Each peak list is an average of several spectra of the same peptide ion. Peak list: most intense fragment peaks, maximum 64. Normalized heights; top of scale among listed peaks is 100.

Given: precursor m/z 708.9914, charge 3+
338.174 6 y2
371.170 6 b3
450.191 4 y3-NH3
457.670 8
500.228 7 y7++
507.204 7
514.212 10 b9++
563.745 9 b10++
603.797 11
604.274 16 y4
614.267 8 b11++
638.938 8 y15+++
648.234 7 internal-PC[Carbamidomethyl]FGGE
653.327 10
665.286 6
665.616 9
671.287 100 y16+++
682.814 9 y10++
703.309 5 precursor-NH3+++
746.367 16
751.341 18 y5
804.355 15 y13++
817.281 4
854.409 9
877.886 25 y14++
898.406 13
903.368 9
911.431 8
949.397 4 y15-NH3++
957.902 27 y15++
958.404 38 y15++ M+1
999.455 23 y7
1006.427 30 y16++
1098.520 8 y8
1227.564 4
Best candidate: IPC[Carbamidomethyl]FGGEHEVTFFHEYR
Confidence in the match: firm, 99%
Formula: C98H133N25O27S

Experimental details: The sample was sourced from Zea mays. Fragmentation was carried out by CID.